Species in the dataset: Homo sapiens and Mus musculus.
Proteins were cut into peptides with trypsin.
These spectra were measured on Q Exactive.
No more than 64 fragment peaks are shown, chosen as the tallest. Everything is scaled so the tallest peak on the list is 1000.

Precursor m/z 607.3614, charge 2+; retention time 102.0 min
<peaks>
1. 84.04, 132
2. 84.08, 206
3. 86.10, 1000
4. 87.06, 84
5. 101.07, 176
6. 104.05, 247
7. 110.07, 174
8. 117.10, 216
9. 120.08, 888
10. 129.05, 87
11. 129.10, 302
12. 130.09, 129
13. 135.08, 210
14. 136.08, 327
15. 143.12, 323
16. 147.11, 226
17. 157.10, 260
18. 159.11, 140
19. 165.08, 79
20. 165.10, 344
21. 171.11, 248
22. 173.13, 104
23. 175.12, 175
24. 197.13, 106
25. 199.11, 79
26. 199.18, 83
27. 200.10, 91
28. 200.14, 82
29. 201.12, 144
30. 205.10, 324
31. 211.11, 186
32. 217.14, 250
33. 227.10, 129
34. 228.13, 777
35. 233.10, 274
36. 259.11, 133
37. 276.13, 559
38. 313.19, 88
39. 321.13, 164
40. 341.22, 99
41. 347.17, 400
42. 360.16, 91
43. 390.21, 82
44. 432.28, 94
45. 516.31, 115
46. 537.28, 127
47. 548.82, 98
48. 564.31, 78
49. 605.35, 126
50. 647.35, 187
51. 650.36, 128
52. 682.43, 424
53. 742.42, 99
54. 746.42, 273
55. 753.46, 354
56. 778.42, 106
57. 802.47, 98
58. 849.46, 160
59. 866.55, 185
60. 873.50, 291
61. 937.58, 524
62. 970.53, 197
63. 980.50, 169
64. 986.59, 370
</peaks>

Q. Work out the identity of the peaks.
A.
imm. E-18 84.04
imm. K-17 84.08
imm. L/I 86.10
imm. Q 101.07
y1-18 129.10
y1-17 130.09
y1 147.11
a2 200.14
b2-17 211.11
b2 228.13
internal QIA 313.19
b3 341.22
y4 432.28
y10-18(2+) 548.82
y7 802.47
y8 873.50
y9 986.59

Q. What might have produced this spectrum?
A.
1. VQIAQLETALK (confidence 0.99)

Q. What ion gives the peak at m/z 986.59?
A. Peak at m/z 986.59, assigned y9: the last 9 residues (IAQLETALK), charge 1+.

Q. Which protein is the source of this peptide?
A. Protein fantom (RPGRIP1L, Q68CZ1, Homo sapiens), residues 387 to 397 (other genes whose proteins hold it: 1).

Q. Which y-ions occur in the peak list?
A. y1, y4, y7, y8 and y9.

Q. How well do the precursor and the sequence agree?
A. The error is +0.4 ppm, given a calculated m/z of 607.3612.